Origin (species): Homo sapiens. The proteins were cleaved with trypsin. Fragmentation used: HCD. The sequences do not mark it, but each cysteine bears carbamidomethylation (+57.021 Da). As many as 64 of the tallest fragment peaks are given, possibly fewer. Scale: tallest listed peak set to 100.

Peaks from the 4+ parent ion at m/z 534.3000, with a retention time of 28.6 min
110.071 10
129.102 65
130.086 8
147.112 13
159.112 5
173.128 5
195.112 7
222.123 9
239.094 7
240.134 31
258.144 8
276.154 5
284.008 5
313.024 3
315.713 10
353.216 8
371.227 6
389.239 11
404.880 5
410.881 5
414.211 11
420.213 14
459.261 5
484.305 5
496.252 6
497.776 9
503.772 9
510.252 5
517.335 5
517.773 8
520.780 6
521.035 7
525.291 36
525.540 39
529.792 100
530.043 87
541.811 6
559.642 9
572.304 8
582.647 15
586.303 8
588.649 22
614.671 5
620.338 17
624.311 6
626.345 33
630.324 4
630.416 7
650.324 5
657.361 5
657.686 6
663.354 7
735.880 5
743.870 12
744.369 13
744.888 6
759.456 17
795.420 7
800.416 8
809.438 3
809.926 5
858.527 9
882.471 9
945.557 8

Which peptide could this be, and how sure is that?
EKLSSVDRHHSVEIKIEK (prob. 90%)

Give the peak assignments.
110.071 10 imm(H)
129.102 65 y1-H2O
130.086 8 y1-NH3
147.112 13 y1
159.112 5 n/a
173.128 5 n/a
195.112 7 n/a
222.123 9 n/a
239.094 7 n/a
240.134 31 b2-H2O
258.144 8 b2
276.154 5 y2
284.008 5 n/a
313.024 3 n/a
315.713 10 y5^2
353.216 8 b3-H2O
371.227 6 b3
389.239 11 y3
404.880 5 n/a
410.881 5 n/a
414.211 11 n/a
420.213 14 n/a
459.261 5 y11^3
484.305 5 n/a
496.252 6 n/a
497.776 9 n/a
503.772 9 n/a
510.252 5 n/a
517.335 5 y4
517.773 8 b9-H2O^2
520.780 6 n/a
521.035 7 n/a
525.291 36 n/a
525.540 39 n/a
529.792 100 precursor-H2O^4
530.043 87 precursor-NH3^4
541.811 6 y9^2
559.642 9 y14^3
572.304 8 n/a
582.647 15 b15^3
586.303 8 b10-H2O^2
588.649 22 y15^3
614.671 5 n/a
620.338 17 b16^3
624.311 6 n/a
626.345 33 y16^3
630.324 4 n/a
630.416 7 y5
650.324 5 n/a
657.361 5 n/a
657.686 6 n/a
663.354 7 b17^3
735.880 5 n/a
743.870 12 b13-H2O^2
744.369 13 b13-NH3^2
744.888 6 n/a
759.456 17 y6
795.420 7 n/a
800.416 8 b14-H2O^2
809.438 3 n/a
809.926 5 n/a
858.527 9 y7
882.471 9 y15^2
945.557 8 y8

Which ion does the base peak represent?
m/z 529.792 is identified as precursor-H2O^4, representing the whole peptide after loss of water.

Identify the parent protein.
Scaffold attachment factor B2 (SAFB2, Q14151), residues 503 to 520.